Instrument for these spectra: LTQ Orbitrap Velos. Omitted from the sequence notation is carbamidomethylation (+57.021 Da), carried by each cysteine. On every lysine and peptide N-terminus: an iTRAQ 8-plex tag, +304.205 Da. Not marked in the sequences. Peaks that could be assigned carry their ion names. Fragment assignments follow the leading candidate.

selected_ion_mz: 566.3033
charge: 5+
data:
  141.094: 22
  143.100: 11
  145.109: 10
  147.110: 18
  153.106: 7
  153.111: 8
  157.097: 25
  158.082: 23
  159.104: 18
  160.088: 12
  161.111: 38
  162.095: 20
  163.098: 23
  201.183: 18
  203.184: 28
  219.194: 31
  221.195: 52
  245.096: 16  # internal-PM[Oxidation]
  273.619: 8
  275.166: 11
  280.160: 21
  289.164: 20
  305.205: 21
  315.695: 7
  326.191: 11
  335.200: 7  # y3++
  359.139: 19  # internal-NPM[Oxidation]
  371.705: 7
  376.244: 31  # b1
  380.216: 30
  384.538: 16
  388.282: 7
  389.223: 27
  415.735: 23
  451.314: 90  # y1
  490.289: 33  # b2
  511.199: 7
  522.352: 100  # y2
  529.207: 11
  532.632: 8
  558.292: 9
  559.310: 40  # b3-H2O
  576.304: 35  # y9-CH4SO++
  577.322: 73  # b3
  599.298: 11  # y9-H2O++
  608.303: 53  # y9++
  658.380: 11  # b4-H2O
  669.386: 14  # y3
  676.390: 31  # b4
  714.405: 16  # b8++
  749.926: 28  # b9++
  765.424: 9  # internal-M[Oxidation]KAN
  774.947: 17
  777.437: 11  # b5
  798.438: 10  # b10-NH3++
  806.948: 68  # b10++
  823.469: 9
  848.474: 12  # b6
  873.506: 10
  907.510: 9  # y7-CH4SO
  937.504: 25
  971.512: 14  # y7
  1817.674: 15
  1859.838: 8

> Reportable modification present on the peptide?
Yes. Present: oxidation on M7, oxidation on M12 and oxidation on M17.

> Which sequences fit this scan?
ANSVTAM[Oxidation]KANPM[Oxidation]GGSTM[Oxidation]AK (85%) / ANSVTAM[Oxidation]KANP[Oxidation]MGGSTM[Oxidation]AK (15%)
These differ only in where the modification sits.

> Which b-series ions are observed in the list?
b1, b2, b3, b4, b5, b6, b8, b9 and b10.

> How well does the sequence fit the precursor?
Calculation gives m/z 566.3034, hence an error of -0.2 ppm.

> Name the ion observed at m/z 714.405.
What appears at m/z 714.405 is b8++, namely the first 8 residues (ANSVTAMK), charge 2+.